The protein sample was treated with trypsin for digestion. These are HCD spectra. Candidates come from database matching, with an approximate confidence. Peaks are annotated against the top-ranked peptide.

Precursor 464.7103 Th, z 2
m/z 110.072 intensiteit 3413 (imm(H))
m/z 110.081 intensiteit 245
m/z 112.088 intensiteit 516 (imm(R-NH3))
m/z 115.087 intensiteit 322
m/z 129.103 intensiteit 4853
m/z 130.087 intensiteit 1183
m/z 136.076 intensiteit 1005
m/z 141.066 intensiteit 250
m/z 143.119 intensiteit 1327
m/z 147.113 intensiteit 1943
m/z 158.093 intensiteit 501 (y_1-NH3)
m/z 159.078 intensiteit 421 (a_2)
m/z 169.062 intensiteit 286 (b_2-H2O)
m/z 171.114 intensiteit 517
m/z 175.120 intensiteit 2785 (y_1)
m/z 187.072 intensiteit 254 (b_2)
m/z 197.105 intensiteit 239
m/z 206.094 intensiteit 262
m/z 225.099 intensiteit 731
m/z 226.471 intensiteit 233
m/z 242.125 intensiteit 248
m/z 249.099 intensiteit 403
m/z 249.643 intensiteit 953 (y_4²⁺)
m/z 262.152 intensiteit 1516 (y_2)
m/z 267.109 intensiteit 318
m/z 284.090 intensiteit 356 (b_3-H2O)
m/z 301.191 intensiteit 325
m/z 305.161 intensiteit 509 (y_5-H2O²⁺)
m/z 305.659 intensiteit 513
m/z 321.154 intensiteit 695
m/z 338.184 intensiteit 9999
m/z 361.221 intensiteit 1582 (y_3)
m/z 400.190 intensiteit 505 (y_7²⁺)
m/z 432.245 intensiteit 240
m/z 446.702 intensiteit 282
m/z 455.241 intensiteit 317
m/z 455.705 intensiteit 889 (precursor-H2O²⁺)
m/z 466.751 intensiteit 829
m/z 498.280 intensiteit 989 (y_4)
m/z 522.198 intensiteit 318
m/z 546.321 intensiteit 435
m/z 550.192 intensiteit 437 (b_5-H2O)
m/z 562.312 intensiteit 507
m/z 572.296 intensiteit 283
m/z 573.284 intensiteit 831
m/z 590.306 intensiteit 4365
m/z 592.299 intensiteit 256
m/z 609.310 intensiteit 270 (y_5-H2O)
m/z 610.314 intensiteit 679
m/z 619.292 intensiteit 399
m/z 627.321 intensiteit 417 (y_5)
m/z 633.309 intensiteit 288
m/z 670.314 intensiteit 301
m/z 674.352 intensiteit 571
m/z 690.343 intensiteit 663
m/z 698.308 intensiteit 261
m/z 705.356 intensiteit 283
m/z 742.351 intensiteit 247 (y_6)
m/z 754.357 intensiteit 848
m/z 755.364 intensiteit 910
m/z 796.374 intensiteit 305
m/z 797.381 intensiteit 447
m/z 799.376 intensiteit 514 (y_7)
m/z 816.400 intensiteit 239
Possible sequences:
* EGDEHVSR, probability 98%
PTMs: none
Mass error: +1.5 ppm
Intensity explained: 30%
Backbone bonds with an ion: 7 of 7
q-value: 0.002